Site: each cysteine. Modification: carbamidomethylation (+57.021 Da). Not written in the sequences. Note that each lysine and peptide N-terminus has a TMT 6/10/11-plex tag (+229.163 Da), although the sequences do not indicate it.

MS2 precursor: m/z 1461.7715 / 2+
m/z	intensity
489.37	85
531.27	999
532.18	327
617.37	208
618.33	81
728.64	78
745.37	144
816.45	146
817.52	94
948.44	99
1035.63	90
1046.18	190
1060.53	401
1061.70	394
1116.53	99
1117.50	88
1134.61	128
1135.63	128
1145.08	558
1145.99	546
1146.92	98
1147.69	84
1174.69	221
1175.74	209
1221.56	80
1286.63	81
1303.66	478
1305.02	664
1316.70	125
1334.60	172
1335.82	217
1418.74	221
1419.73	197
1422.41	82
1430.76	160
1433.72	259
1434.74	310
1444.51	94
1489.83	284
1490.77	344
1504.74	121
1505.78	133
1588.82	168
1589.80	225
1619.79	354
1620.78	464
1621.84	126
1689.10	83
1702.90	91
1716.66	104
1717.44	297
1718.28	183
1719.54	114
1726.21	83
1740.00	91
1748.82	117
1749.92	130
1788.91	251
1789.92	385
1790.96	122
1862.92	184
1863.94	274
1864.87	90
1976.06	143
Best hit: VSN(+0.98)GAGTMSVSLVADENPFAQGALK 90%
Modified residues: deamidation on N3; Elemental formula: C121[13C]8H210N30[15N]2O42S; Cleavages seen: 13 of 24; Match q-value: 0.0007; Protein's organism: Homo sapiens; Order not fixed by the main ion series: V1-N3, G4-M8, S9-V10, P18-F19, A20-Q21, G22-A23, L24-K25
Annotation:
* 489.37 = y2
* 531.27 = b3
* 532.18 = b3 isotope
* 617.37 = y4
* 618.33 = y4 isotope
* 728.64 = y5-NH3
* 745.37 = y5 or y12++
* 816.45 = y6
* 948.44 = b8
* 1060.53 = y8
* 1116.53 = b10-H2O
* 1134.61 = b10
* 1174.69 = y9
* 1221.56 = b11
* 1286.63 = y10-NH3
* 1303.66 = y10
* 1316.70 = b12-H2O
* 1334.60 = b12
* 1418.74 = y11
* 1419.73 = y11 isotope
* 1433.72 = b13
* 1489.83 = y12
* 1504.74 = b14
* 1505.78 = b14 isotope
* 1588.82 = y13
* 1619.79 = b15
* 1748.82 = b16
* 1749.92 = b16 isotope
* 1788.91 = y15
* 1862.92 = b17

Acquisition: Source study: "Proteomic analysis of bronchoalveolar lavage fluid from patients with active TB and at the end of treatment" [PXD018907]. Species sampled: Homo sapiens. The sample: material: bronchoalveolar lavage fluid supernatant; mixed groups: active TB pretreatment and end of treatment in one TMT set; extract: albumin and IgG depleted, C18 StageTip fractionated peptides; fraction: fraction 3. Cleaved with trypsin. The fragmentation method was CID, and the measurements were made on Orbitrap Fusion Lumos. Fragment masses are of low resolution, good to about 0.5 m/z.